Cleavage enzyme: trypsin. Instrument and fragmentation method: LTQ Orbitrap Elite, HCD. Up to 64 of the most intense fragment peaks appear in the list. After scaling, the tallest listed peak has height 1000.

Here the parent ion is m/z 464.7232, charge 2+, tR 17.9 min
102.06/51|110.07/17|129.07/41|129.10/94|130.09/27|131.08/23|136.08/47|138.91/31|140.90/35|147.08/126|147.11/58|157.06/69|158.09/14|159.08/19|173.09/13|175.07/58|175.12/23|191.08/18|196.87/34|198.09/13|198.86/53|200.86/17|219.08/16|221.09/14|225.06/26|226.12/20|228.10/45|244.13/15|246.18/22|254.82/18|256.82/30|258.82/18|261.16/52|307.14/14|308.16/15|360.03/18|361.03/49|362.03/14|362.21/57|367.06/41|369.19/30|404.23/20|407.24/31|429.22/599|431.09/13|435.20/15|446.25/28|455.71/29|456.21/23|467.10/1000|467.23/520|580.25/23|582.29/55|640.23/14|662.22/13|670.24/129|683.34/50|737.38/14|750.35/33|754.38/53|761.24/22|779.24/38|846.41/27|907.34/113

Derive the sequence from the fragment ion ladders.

The precursor ion (m/z 464.7232, charge 2+) has a neutral mass of 927.432 Da.

Starting from water plus a proton (19.018), the y series reads from the C-terminus:
y1 147.11: +128.09 = K
y2 261.16: +114.05 = N
y3 362.21: +101.05 = T
y5 582.29: +220.08 = a gap consistent with G + Y
y6 683.34: +101.05 = T
y7 754.38: +71.04 = A
Spacing between the final y ion and MH+: 174.06 = a gap consistent with S + S

Partial sequence: [174.06 Da]AT[220.08 Da]TNK.

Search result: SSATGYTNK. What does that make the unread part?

The gap of 174.06 is SS, calculated 174.064.
The gap of 220.08 is GY, calculated 220.085.
The peptide's calculated mass is 927.430 Da.

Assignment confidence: 99%
Fragment ions:
147.11 → y1 +K
261.16 → y2 +N
362.21 → y3 +T
582.29 → y5 +GY
683.34 → y6 +T
754.38 → y7 +A
175.07 → b2 +SS
129.10 → y1-H2O
130.09 → y1-NH3
244.13 → y2-NH3
157.06 → b2-H2O
228.10 → b3-H2O
147.08 → a2
456.21 → precursor-NH3++
136.08 → imm(Y)